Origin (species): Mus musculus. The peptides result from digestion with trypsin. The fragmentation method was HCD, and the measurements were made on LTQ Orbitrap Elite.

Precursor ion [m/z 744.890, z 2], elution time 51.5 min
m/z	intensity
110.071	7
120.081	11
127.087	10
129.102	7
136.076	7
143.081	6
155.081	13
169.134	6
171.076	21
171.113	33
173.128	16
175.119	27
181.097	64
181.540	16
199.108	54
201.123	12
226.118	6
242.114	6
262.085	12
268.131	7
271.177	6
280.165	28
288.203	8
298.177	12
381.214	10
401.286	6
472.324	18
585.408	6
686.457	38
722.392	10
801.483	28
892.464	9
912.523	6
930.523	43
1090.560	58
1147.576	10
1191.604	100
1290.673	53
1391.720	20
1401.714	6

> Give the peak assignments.
175.119 [y1 +R] | 288.203 [y2 +L] | 401.286 [y3 +I] | 472.324 [y4 +A] | 585.408 [y5 +I] | 686.457 [y6 +T] | 801.483 [y7 +D] | 930.523 [y8 +E] | 1090.560 [y9 +C(cam)] | 1191.604 [y10 +T] | 1290.673 [y11 +V] | 1391.720 [y12 +T] | 199.108 [b2 +PT] | 298.177 [b3 +V] | 271.177 [y2-NH3] | 912.523 [y8-H2O] | 181.097 [b2-H2O] | 280.165 [b3-H2O] | 381.214 [b4-H2O] | 171.113 [a2] | 173.128 [internal TV-CO] | 201.123 [internal TV] | 262.085 [internal TC(cam)]

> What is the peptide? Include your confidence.
#1 PTVTC(cam)EDTIAILR: confident, 99%

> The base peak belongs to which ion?
m/z 1191.604 is identified as y10, representing the last 10 residues (TCEDTIAILR), charge 1+.

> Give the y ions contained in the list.
y1, y2, y3, y4, y5, y6, y7, y8, y9, y10, y11 and y12.